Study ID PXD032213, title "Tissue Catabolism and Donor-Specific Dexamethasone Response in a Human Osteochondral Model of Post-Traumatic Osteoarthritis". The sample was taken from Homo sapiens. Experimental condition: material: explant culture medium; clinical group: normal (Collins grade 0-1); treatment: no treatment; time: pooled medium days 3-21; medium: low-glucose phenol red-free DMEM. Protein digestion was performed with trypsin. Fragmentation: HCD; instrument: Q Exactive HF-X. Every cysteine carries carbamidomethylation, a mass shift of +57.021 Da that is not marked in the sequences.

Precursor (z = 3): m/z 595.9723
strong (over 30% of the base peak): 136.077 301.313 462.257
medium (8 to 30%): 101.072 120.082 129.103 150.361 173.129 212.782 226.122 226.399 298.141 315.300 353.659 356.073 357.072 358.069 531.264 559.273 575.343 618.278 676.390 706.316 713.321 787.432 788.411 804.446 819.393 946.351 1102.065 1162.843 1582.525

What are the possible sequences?
  DKSEVM(+15.99)LYQTIN(+0.98)SLK 0.95

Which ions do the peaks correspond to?
101.072 is imm Q; 129.103 is y1-18; 136.077 is imm Y; 226.122 is b2-18; 353.659 is b6^2; 462.257 is y4; 559.273 is b5; 575.343 is y5; 676.390 is y6; 706.316 is b6; 787.432 is y7-17; 804.446 is y7; 819.393 is b7